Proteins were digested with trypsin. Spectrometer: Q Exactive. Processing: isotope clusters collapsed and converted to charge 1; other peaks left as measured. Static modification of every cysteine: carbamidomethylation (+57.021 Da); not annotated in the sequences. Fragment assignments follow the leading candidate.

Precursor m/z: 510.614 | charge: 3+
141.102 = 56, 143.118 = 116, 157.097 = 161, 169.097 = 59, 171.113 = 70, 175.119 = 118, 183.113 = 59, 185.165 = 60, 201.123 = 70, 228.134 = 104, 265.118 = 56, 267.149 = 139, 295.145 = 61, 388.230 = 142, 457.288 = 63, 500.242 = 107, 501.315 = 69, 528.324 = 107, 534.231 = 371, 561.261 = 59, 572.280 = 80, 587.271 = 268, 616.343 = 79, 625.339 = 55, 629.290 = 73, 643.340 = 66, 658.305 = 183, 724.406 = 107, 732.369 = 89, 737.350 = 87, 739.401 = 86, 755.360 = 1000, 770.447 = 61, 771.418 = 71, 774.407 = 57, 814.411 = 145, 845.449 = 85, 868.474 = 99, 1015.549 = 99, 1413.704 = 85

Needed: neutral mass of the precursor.
The value is 1528.820 Da, the product of (m/z − 1.00728) and 3.

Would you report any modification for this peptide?
Negative.

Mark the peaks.
y1 at 175.119; y4 at 388.230; y5 at 501.315; y6 at 616.343; y8 at 774.407; b6 at 643.340; b6-H2O at 625.339; b7-NH3 at 739.401

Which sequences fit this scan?
SKALQDLSADLAAAR
Probability: 99%

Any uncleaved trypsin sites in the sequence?
Missed cleavages: 1; C-terminal to K2.